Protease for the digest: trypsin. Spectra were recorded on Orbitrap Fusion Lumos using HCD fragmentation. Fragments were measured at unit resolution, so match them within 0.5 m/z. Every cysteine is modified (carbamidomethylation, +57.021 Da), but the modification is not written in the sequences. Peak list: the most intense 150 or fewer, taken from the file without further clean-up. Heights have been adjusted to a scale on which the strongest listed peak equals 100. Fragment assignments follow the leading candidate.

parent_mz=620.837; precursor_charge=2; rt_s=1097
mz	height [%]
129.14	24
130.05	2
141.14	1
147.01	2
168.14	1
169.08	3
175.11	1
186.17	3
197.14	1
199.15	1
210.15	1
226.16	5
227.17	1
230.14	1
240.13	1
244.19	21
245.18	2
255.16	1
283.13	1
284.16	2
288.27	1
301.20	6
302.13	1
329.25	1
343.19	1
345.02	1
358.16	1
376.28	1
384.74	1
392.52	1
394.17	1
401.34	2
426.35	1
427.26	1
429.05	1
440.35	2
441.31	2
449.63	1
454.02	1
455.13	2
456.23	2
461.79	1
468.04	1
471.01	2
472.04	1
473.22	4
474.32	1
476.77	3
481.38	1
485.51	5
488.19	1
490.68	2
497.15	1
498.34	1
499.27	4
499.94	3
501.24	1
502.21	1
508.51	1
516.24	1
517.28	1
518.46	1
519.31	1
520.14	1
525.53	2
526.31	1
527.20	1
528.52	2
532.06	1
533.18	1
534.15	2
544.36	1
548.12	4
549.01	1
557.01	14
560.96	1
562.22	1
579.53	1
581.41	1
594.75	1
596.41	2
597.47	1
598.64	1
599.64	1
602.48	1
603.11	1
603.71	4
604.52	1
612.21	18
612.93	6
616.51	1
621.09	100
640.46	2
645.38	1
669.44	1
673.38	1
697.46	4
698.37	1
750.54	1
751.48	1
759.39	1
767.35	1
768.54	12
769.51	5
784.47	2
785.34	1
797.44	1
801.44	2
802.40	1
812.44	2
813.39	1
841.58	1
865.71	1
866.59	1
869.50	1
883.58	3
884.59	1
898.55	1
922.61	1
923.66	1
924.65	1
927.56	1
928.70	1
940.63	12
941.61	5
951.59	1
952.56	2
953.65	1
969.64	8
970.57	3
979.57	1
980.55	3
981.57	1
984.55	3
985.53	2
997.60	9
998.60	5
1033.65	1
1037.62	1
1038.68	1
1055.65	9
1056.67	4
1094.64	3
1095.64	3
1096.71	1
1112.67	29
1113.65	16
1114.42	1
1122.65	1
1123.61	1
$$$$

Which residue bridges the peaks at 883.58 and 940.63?
The step is 57.05; glycine (G) has residue mass 57.02 and matches it.

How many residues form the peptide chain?
Residues: 12.

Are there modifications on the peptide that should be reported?
No.

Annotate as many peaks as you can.
244.19 y2 +PK, 440.35 y4 +PV, 596.41 y5 +R, 697.46 y6 +T, 768.54 y7 +A, 883.58 y8 +D, 940.63 y9 +G, 1055.65 y10 +D, 528.52 y10 2+, 1112.67 y11 +G, 557.01 y11 2+, 186.17 b2 +KG, 301.20 b3 +D, 358.16 b4 +G, 473.22 b5 +D, 544.36 b6 +A, 645.38 b7 +T, 801.44 b8 +R, 898.55 b9 +P, 997.60 b10 +V, 499.27 b10 2+, 1094.64 b11 +P, 129.14 y1-H2O, 226.16 y2-H2O, 750.54 y7-H2O, 922.61 y9-H2O, 1037.62 y10-H2O, 1095.64 y11-NH3, 168.14 b2-H2O, 169.08 b2-NH3, 284.16 b3-NH3, 784.47 b8-NH3, 979.57 b10-H2O, 980.55 b10-NH3, 612.21 p-H2O 2+, 474.32 b5 13C, 597.47 y5 13C, 698.37 y6 13C, 769.51 y7 13C, 785.34 b8-NH3 13C, 802.40 b8 13C, 884.59 y8 13C, 941.61 y9 13C, 981.57 b10-NH3 13C, 998.60 b10 13C, 1056.67 y10 13C, 1096.71 y11-NH3 13C, 1113.65 y11 13C

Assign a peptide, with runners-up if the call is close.
KGDGDATRPVPK
Assignment confidence: 99%
Not ruled out: nothing close

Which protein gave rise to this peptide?
Putative enoyl-CoA reductase (ENCR, Q57ZC7), residues 216 to 227.

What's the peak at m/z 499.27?
It is b10 2+ at m/z 499.27: the first 10 residues (KGDGDATRPV), charge 2+.